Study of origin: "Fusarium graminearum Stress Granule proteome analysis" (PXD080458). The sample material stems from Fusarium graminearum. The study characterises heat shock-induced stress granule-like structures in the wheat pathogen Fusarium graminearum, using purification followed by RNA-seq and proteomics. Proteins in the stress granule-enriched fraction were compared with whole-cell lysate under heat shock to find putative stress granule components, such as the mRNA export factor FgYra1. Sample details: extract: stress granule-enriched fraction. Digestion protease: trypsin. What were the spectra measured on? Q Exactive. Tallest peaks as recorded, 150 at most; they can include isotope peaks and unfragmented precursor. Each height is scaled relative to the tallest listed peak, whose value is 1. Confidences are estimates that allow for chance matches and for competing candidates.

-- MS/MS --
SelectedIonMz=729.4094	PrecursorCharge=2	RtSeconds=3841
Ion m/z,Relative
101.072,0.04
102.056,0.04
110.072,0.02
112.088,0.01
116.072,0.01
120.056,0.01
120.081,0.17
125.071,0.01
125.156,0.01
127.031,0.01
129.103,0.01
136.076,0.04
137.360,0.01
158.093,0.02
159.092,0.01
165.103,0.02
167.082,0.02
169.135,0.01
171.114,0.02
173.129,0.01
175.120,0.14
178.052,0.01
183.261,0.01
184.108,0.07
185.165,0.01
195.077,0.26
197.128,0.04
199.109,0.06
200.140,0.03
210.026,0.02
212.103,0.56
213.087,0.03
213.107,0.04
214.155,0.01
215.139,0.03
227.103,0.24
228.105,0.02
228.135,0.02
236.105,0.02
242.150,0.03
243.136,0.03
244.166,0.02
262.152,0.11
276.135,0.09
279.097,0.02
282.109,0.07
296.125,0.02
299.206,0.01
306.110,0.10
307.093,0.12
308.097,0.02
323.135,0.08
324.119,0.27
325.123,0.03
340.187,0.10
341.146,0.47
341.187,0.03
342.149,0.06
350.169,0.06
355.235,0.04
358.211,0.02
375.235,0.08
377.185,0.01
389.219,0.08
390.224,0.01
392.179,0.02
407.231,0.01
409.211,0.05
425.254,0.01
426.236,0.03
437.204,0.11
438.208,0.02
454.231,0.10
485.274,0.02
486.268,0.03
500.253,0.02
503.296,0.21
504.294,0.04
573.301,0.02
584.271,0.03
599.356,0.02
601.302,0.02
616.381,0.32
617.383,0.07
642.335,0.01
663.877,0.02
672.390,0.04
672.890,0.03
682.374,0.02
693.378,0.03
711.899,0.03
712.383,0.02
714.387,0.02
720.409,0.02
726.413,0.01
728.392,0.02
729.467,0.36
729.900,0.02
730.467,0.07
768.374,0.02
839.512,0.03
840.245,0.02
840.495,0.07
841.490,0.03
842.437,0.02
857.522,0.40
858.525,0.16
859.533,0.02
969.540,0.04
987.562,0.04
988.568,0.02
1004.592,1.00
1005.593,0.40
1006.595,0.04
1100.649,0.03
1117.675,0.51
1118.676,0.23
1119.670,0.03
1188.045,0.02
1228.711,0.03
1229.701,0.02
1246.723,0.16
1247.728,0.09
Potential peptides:
1. NPEIFQLLQLSR [very high]
PTMs: none; Molecular formula: C66H108N18O19; Calculated mass: 1456.8038 Da; Protein: PH domain-containing protein (FUG_LOCUS540, A0A2H3G0A5); Species: Gibberella zeae; Order not shown by the fragments: Q6-L7
Assigned peaks:
175.120 y1
262.152 y2
375.235 y3
503.296 y4
616.381 y5
857.522 y7
1004.592 y8
1117.675 y9
1246.723 y10
672.390 y11++
212.103 b2
341.146 b3
454.231 b4
601.302 b5
842.437 b7
158.093 y1-NH3
358.211 y3-NH3
486.268 y4-NH3
599.356 y5-NH3
839.512 y7-H2O
840.495 y7-NH3
987.562 y8-NH3
1100.649 y9-NH3
1228.711 y10-H2O
663.877 y11-NH3++
195.077 b2-NH3
323.135 b3-H2O
324.119 b3-NH3
437.204 b4-NH3
584.271 b5-NH3
184.108 a2
426.236 a4
573.301 a5
720.409 parent-H2O++
199.109 int. PE-CO
214.155 int. QL-CO
215.139 int. EI-CO
227.103 int. PE
242.150 int. QL
243.136 int. EI
276.135 int. FQ
340.187 int. PEI
355.235 int. QLL
389.219 int. IFQ
101.072 imm(Q)
102.056 imm(E)
112.088 imm(R-NH3)
120.081 imm(F)
213.107 b2 isotope
228.105 int. PE isotope
325.123 b3-NH3 isotope
341.187 int. PEI isotope
342.149 b3 isotope
390.224 int. IFQ isotope
438.208 b4-NH3 isotope
617.383 y5 isotope
672.890 y11++ isotope
858.525 y7 isotope
859.533 y7 2nd isotope
988.568 y8-NH3 isotope
1005.593 y8 isotope
1006.595 y8 2nd isotope
1118.676 y9 isotope
1119.670 y9 2nd isotope
1247.728 y10 isotope